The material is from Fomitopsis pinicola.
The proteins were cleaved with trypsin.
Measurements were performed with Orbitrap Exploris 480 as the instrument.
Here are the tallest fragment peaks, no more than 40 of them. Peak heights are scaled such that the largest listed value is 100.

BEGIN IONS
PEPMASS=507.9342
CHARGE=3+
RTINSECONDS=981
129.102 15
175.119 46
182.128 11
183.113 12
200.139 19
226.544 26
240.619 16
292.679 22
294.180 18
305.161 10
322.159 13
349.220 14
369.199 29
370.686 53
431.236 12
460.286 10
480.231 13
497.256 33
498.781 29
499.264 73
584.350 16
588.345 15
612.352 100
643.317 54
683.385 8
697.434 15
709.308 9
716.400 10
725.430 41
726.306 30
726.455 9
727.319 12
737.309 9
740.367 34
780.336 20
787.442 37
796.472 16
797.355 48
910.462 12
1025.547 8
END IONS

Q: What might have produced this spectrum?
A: GGRVEIIANDQGHR
Probability correct: 0.99

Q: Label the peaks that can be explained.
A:
  612.352 b6
  499.264 b5
  797.355 y7
  175.119 y1
  725.430 b7
  497.256 y4
  369.199 y3
  780.336 y7-NH3
  240.619 y4-NH3++
  584.350 a6
  796.472 b8
  697.434 a7
  480.231 y4-NH3
  910.462 y8
  709.308 y6-NH3
  1025.547 b10

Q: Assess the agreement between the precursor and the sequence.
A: Compared with the calculated m/z (507.9342), the error amounts to 0.0 ppm.